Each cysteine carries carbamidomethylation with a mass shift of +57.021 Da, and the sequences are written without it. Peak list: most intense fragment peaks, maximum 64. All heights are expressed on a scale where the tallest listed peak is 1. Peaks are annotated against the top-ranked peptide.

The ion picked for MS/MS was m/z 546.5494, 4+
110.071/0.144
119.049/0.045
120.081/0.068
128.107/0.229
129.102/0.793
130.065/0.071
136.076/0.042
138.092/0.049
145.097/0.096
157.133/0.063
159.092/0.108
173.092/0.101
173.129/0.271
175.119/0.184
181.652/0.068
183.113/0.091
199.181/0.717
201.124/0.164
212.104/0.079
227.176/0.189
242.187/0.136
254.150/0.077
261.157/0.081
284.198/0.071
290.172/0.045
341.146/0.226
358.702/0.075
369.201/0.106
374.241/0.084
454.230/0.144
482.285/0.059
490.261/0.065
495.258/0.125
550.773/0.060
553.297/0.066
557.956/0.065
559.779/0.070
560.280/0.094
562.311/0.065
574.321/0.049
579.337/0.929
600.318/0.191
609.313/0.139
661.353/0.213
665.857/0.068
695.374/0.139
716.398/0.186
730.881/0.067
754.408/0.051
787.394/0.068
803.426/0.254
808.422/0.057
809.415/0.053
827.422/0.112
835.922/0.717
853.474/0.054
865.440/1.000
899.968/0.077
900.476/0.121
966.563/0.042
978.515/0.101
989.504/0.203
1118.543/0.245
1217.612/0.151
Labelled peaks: y1 (175.119) | y3 (369.201) | y4 (482.285) | y5 (579.337) | y5++ (290.172) | y6 (716.398) | y6++ (358.702) | y7 (803.426) | y8 (989.504) | y8++ (495.258) | y9 (1118.543) | y9++ (559.779) | y10 (1217.612) | y10++ (609.313) | y11++ (665.857) | y13++ (787.394) | y14++ (835.922) | y15++ (899.968) | y15+++ (600.318) | y18+++ (695.374) | b2 (201.124) | b8 (853.474) | b9 (966.563) | y5-NH3 (562.311) | y9-H2O++ (550.773) | b2-H2O (183.113) | b3-H2O (254.150) | a2 (173.129) | internal TA-CO (145.097) | internal TA (173.092) | internal PN (212.104) | internal LK (242.187) | internal PNE (341.146) | internal PNEL (454.230) | internal PNELV (553.297) | immonium H (110.071) | immonium W (159.092) | y9++ isotope (560.280) | y15++ isotope (900.476)
Top hit: VTALKPNELVEWSHPLGHR (confidence 0.99)
Molecular formula: C99H155N29O27
Matched intensity: 58%
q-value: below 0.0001
Source protein: Uncharacterized protein Rv0088 (Rv0088, P9WM73)
Protein's organism: Mycobacterium tuberculosis
Measured neutral mass: 2182.168 Da

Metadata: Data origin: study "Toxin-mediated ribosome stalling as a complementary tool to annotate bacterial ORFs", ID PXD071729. In terms of species, the sample is from Mycobacterium tuberculosis H37Rv. The peptides result from digestion with trypsin. Data were collected on Orbitrap Eclipse.